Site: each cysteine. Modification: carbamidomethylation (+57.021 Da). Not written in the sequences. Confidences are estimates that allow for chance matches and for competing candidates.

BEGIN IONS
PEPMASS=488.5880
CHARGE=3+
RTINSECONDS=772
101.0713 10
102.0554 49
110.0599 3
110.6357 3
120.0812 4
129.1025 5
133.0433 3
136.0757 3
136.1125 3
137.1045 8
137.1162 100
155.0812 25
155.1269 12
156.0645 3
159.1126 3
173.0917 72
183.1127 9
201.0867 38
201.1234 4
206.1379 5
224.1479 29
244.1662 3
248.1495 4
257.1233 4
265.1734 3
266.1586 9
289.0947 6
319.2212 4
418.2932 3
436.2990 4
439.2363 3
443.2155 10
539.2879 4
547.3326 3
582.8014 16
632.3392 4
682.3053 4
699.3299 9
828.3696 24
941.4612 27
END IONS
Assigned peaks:
137.1162 y_1-H2O
173.0917 a_2
102.0554 imm. E
201.0867 b_2
224.1479 int(SK(+8.01))
941.4612 y_7
828.3696 y_6
582.8014 y_9 2+
155.1269 y_1
101.0713 imm. Q
443.2155 y_3
699.3299 y_5
266.1586 y_2-NH3
289.0947 int(QC)
206.1379 int(SK(+8.01)-H2O)
257.1233 int(QQ)
632.3392 y_10 2+
539.2879 y_8 2+
682.3053 y_5-NH3
436.2990 int(VSK(+8.01)L)
133.0433 imm. C(cam)
265.1734 y_2-H2O
Candidate peptides:
1. AEVSK(+8.01)LEQQCQK(+8.01) | 99%
Elemental formula: C47[13C]12H102N14[15N]4O22S
Precursor mass error: +0.1 ppm
Cleavages seen: 8 of 11
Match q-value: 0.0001
Species: Homo sapiens
Neutral mass: 1462.742 Da
Order taken from the database: A1-E2, C10-Q11

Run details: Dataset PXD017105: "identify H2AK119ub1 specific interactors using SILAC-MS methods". Sample origin: Homo sapiens. Conditions of this sample: strain: HEK293T; material: nuclear extract pull-down; extract: mononucleosome pull-down, in-gel digest; bait: H2AK119ub1 mononucleosome and unmodified H2A mononucleosome mixed. Peptides were generated by digestion with trypsin. The measurements used Q Exactive as the mass spectrometer and HCD for fragmentation.